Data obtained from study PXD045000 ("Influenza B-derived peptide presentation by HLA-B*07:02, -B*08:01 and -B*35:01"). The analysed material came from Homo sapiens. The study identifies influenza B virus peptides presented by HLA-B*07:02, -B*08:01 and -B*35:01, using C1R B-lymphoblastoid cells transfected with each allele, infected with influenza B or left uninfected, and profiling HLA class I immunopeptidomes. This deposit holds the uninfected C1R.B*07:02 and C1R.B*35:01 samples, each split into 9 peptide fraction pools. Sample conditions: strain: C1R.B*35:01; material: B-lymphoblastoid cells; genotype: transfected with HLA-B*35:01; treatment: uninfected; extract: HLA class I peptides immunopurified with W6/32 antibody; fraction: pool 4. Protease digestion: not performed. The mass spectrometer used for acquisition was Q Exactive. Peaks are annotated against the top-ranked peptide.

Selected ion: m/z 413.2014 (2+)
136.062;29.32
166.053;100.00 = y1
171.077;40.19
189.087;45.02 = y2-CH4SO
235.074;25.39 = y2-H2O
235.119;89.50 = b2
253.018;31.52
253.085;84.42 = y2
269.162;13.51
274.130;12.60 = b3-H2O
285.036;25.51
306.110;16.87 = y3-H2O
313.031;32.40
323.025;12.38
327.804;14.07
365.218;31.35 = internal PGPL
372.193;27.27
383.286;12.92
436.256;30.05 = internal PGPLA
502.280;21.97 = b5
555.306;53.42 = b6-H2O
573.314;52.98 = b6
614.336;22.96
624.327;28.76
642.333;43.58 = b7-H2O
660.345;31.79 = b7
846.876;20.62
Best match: HPGPLASM(+15.99)
Chance of being right: 0.99
Not ruled out: none
Formula: C35H56N10O11S | Precursor mass error: +3.8 ppm | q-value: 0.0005 | Taxon: Homo sapiens | Neutral mass: 824.388 Da